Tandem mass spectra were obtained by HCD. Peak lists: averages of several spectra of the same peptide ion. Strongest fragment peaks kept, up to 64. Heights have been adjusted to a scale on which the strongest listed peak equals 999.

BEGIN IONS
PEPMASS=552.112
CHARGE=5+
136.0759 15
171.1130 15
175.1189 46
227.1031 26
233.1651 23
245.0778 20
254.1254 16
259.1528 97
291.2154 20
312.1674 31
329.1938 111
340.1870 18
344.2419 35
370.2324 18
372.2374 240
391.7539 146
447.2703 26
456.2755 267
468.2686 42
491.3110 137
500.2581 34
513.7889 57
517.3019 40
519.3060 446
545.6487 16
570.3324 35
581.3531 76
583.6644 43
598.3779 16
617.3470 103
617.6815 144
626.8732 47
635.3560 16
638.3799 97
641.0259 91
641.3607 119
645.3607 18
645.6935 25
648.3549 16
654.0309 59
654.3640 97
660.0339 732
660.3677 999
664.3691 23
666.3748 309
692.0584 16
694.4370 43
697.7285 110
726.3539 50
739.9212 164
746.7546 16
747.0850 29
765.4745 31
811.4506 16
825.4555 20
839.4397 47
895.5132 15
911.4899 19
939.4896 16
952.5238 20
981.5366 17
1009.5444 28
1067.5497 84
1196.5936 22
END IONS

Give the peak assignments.
175.1189  y1 +R
329.1938  y3 +PG
598.3779  y5 +LR
391.7539  y7++ +AL
456.2755  y8++ +E
513.7889  y9++ +D
570.3324  y10++ +L
626.8732  y11++ +L
739.9212  y13++ +PE
545.6487  y14+++ +R
583.6644  y15+++ +N
617.3470  y16+++ +T
641.0259  y17+++ +A
660.0339  y18+++ +G
697.7285  y19+++ +I
746.7546  y20+++ +F
259.1528  b1 +(+144.10)-N
372.2374  b2 +L
519.3060  b3 +F
666.3748  b4 +F
312.1674  y3-NH3
468.2686  y4-NH3
581.3531  y5-NH3
694.4370  y6-NH3
765.4745  y7-NH3
447.2703  y8-H2O++
1009.5444  y9-NH3
952.5238  y17-NH3++
344.2419  a2
491.3110  a3
638.3799  a4
171.1130  IG internal
227.1031  PE internal
245.0778  DE internal
340.1870  PEL internal
617.6815  y16+++ iso1
641.3607  y17+++ iso1
660.3677  y18+++ iso1
747.0850  y20+++ iso1

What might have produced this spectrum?
1. (+144.10)-NLFFIGATNRPELLDEALLRPGR, firm, 99%

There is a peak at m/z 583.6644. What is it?
At m/z 583.6644 the ion is y15+++, which denotes the last 15 residues (NRPELLDEALLRPGR), charge 3+.

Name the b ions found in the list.
b1, b2, b3 and b4.

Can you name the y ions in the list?
y1, y3, y5, y7, y8, y9, y10, y11, y13, y14, y15, y16, y17, y18, y19 and y20.